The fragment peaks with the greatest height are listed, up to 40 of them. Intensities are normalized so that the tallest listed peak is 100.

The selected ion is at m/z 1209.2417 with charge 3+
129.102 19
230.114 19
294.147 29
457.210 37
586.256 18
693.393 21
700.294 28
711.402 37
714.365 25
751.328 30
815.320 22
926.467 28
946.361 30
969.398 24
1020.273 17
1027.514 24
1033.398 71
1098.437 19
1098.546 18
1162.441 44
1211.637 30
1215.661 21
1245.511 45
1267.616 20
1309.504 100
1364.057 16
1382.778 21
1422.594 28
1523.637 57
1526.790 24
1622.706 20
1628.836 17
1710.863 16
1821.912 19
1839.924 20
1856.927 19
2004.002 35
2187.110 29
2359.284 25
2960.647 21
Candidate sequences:
1. IKNENANAATALTDVTTQFVTIFESMDNEYM[Oxidation]K 0.98
Modified residues: oxidation on M31; Calculated mass: 3624.6964 Da; Precursor error: +1.9 ppm; Share of listed intensity explained: 79%; Bond coverage: 19 of 31; Neutral mass: 3624.703 Da; Residues the ladder does not order: I1-A9, T13-D14, T16-Q18, M31-K32
Peak annotations: y(10) = 1309.504 | y(8) = 1033.398 | y(12) = 1523.637 | y(10)-64 = 1245.511 | y(9) = 1162.441 | y(3) = 457.210 | b(19) = 2004.002 | y(6)-64 = 751.328 | y(7) = 946.361 | b(12) = 1211.637 | y(2) = 294.147 | b(21)-17 = 2187.110 | b(9) = 926.467 | y(5) = 700.294 | y(11) = 1422.594 | b(14)^2 = 714.365 | b(10) = 1027.514 | y(8)-64 = 969.398 | b(15) = 1526.790 | y(6) = 815.320 | b(18)-17 = 1839.924 | y(13) = 1622.706 | b(18) = 1856.927 | y(1)-18 = 129.102 | y(9)-64 = 1098.437 | int TQ = 230.114 | b(11) = 1098.546 | y(4) = 586.256 | b(17)-18 = 1710.863

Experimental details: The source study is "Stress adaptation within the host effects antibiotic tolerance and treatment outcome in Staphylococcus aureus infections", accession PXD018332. Source organism: Staphylococcus aureus. The study asks how host-mediated stress (acidic pH, neutrophils, murine abscesses) and antibiotic treatment promote antibiotic-tolerant persisters in Staphylococcus aureus. Proteomics of insoluble protein fractions was used to link protein aggregation with dormancy and regrowth. The sample: extract: insoluble protein fraction, trypsin digest. Digestion enzyme: trypsin. The instrument used was Q Exactive.